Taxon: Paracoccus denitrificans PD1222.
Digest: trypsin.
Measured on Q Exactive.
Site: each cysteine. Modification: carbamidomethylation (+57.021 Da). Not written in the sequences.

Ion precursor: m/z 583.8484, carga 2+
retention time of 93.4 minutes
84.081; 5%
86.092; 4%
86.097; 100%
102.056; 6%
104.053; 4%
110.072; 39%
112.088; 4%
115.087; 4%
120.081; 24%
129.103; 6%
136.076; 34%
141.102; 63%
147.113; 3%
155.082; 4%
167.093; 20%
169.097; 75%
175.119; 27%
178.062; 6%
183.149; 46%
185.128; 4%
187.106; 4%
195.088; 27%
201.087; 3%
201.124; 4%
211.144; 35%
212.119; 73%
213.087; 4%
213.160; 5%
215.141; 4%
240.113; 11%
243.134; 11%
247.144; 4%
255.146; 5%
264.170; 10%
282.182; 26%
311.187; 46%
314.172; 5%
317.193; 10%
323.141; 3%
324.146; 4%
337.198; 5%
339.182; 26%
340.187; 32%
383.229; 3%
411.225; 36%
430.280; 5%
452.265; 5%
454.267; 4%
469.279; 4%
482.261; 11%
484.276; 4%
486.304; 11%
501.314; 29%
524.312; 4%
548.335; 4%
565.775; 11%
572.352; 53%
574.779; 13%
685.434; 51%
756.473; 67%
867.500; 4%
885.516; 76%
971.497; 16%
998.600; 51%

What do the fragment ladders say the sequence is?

Given a precursor m/z of 583.8484 and a charge of 2+, the neutral mass equals 1165.682 Da.

y series, read from the C-terminus, starting from water plus a proton (19.018):
y1 175.119: +156.101 = R
y3 317.193: +142.074 = a gap consistent with A + A
y4 430.280: +113.087 = L/I
y5 501.314: +71.034 = A
y6 572.352: +71.038 = A
y7 685.434: +113.082 = L/I
y8 756.473: +71.039 = A
y9 885.516: +129.043 = E
y10 998.600: +113.084 = L/I
From the last y ion to the intact peptide (MH+): 168.09 = maybe A + P; order not shown

From a start of one proton (1.007), the b ions read from the N-terminal end:
b2 169.097: +168.090 = maybe A + P; order not shown
b3 282.182: +113.085 = L/I
b4 411.225: +129.043 = E
b5 482.261: +71.036 = A

Putting the steps together: {168.090}LEALAAL{142.074}R. This is not a full sequence. Read L as L or I.

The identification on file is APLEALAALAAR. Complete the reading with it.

Gap 168.090 -> AP (168.090)
Gap 142.074 -> AA (142.074)
The whole peptide comes to 1165.682 Da, against 1165.682 measured.

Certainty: near certain, 99%
Assignments:
ion	m/z
y1 +R	175.119
y3 +AA	317.193
y4 +L	430.280
y5 +A	501.314
y6 +A	572.352
y7 +L	685.434
y8 +A	756.473
y9 +E	885.516
y10 +L	998.600
y11^2 +P	548.335
b2 +AP	169.097
b3 +L	282.182
b4 +E	411.225
b5 +A	482.261
y9-H2O	867.500
b3-H2O	264.170
a2	141.102
a4	383.229
a5	454.267
int. PL-CO	183.149
int. AL	185.128
int. EA	201.087
int. PL	211.144
int. LE-CO	215.141
int. LE	243.134
int. LEA	314.172
int. PLE	340.187
int. PLEAL	524.312
immonium L/I	86.097
immonium E	102.056
immonium R-NH3	112.088